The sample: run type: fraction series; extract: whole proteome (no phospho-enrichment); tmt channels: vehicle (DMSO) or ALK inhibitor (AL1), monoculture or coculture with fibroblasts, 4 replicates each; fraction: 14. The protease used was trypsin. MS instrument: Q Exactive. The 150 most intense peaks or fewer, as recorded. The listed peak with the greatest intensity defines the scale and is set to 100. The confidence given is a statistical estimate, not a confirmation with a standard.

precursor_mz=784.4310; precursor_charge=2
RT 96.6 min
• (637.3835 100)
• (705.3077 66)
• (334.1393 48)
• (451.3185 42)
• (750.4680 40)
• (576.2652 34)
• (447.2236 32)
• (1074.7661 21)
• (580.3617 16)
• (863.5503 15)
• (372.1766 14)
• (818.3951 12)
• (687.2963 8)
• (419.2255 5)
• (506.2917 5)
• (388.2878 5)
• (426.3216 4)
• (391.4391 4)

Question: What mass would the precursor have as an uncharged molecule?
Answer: The m/z less the proton mass (1.00728), all multiplied by 2, is 1566.847 Da.

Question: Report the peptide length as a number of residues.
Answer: Residues: 11.

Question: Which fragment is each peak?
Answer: 334.14 b3, 372.18 internal LEE, 419.23 a4, 447.22 b4, 451.32 y1, 576.27 b5, 580.36 y2, 637.38 y3, 687.30 b6-H2O, 705.31 b6, 750.47 y4, 818.40 b7, 863.55 y5

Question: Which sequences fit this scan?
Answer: (ac)-SGFLEELLGEK(tmtpro)
Est. probability: 0.99
Alternative assignments: none

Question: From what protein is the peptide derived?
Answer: Nucleoredoxin (NXN, Q6DKJ4), residues 2 to 12.

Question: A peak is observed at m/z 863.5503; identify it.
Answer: What appears at m/z 863.5503 is y5, namely the last 5 residues (LLGEK), charge 1+.

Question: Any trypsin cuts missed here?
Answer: No.

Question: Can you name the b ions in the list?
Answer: b3, b4, b5, b6 and b7.